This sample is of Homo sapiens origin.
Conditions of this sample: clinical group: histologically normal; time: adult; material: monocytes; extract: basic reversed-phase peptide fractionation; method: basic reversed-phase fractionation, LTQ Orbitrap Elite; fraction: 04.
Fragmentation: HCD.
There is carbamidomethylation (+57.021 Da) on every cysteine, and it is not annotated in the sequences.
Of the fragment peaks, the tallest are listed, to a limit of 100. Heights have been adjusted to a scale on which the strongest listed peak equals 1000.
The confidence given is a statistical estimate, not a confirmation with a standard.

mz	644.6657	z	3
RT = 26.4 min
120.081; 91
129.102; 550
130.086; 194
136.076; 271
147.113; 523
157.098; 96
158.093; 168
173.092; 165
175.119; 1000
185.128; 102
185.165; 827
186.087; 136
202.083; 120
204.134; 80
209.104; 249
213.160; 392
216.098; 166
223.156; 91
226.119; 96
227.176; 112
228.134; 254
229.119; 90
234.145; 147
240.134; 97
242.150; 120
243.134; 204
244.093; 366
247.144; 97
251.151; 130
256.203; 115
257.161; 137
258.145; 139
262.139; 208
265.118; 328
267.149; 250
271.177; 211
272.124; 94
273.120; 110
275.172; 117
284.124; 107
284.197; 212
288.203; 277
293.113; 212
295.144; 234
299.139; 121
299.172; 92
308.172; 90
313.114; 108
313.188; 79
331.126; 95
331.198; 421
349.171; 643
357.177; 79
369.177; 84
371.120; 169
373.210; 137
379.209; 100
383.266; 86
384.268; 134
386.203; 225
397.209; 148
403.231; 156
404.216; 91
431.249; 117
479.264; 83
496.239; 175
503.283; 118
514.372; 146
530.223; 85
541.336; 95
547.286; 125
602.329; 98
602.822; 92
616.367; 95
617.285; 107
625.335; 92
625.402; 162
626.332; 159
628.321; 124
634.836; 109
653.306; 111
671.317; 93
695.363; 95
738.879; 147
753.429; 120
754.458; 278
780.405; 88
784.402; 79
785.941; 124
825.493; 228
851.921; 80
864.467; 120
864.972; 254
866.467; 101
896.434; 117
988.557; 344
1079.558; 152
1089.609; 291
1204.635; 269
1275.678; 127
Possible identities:
1) VLNESNADTYAGRPLPSK, probability 0.99
Mods: none; Theoretical neutral mass: 1930.9749 Da; Precursor mass error: +0.2 ppm; Species: Homo sapiens; Residues whose order the peaks leave open: V1-L2, N3-E4, G12-R13, P14-L15
Peak identities:
y1-H2O: 129.102
y1-NH3: 130.086
Imm-Y: 136.076
y1: 147.113
y3-H2O++: 157.098
a2: 185.165
b2: 213.160
y2: 234.145
internal SNA: 273.120
internal NES-H2O: 313.114
y3-H2O: 313.188
internal NES: 331.126
y3: 331.198
internal LNE: 357.177
y5: 541.336
y11++: 602.822
y13++: 695.363
y14++: 738.879
y7: 754.458
y8: 825.493
y9: 988.557
y10: 1089.609
y11: 1204.635
y12: 1275.678